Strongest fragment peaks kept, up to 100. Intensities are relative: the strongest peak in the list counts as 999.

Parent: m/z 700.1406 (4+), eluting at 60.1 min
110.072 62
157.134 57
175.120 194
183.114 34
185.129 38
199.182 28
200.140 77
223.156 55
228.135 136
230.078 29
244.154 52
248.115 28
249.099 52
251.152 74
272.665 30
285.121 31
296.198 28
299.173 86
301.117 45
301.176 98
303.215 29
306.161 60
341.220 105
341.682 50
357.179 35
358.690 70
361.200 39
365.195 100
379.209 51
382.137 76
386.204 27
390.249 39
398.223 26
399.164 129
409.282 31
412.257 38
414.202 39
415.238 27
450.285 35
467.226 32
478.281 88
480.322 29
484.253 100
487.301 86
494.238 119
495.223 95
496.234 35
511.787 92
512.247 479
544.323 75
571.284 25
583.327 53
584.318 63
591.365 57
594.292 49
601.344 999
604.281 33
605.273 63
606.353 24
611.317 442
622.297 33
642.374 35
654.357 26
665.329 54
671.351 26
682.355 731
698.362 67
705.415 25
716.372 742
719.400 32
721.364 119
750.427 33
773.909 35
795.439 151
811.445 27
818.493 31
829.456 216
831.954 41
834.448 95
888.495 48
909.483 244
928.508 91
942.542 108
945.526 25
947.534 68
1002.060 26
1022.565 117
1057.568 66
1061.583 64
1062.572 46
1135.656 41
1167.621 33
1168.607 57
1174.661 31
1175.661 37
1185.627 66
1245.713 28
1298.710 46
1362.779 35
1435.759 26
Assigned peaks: {"110.072": "imm(H)", "175.120": "y1", "244.154": "y4²⁺", "272.665": "y5²⁺", "299.173": "internal AIN", "301.117": "internal ADN", "301.176": "y6²⁺", "303.215": "y2", "341.220": "internal INL", "357.179": "internal IQD", "365.195": "internal VQH", "379.209": "internal QHI", "382.137": "b4-H2O", "390.249": "y3", "412.257": "internal AINL", "414.202": "internal ADNL", "478.281": "internal IVQH", "487.301": "y4", "494.238": "internal HIQD", "495.223": "b5-H2O", "544.323": "y5", "584.318": "y6-NH3", "594.292": "b6-H2O", "601.344": "y6", "665.329": "b7-H2O", "698.362": "y7-NH3", "811.445": "y8-NH3", "1167.621": "y11-NH3"}
Possible peptides:
  (+42.01)-GADNLVAINLIVQHIQDILNGGPSKR (confidence 60%)
Measured neutral mass: 2796.533 Da

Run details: Source organism: Homo sapiens. The enzyme used for digestion was trypsin. Precursors were fragmented using HCD.